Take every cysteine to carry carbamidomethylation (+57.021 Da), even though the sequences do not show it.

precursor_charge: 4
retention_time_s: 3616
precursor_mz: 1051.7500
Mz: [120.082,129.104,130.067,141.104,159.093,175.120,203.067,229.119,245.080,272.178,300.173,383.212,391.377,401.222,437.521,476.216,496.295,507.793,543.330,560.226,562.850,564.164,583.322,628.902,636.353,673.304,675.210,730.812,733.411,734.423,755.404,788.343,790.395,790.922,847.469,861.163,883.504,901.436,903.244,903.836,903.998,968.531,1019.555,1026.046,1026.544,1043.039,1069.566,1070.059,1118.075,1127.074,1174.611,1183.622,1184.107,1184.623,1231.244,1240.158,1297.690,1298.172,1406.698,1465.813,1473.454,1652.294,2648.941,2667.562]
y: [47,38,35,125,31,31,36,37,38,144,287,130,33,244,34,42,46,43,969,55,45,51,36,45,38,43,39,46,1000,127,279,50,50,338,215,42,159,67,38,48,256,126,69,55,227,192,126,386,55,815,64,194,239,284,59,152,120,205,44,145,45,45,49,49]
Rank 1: LWTLSAN(deam)DMEDDSMDLIDSDELLDPEDLKKPDPASLR, 70%; else LWTLSANDMEDDSMDLIDSDELLDPEDLKKPDPASLR picked at isotope +1, 30%
A deamidated peptide is hard to tell from a heavier isotope of the unmodified one.
Protein match: Anamorsin (CIAPIN1, Q6FI81)
Matched peaks for the leading candidate: 159.093 imm(W) | 175.120 y(1) | 203.067 DS internal | 229.119 DL internal | 245.080 ED internal | 272.178 a(2) | 300.173 b(2) | 383.212 b(3)-H2O | 401.222 b(3) | 496.295 b(4)-H2O | 543.330 y(5) | 562.850 y(10)²⁺ | 583.322 b(5)-H2O | 733.411 y(13)²⁺ | 755.404 y(7) | 790.922 y(14)²⁺ | 847.469 y(15)²⁺ | 883.504 y(8) | 903.998 y(16)²⁺ | 968.531 y(17)²⁺ | 1026.046 y(18)²⁺ | 1069.566 y(19)²⁺ | 1118.075 y(20)-H2O²⁺ | 1127.074 y(20)²⁺ | 1174.611 y(21)-H2O²⁺ | 1183.622 y(21)²⁺ | 1240.158 y(22)²⁺ | 1297.690 y(23)²⁺ | 1406.698 y(25)²⁺ | 1465.813 y(13)

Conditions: This one is from Homo sapiens. The protease used was trypsin. The fragmentation method was HCD.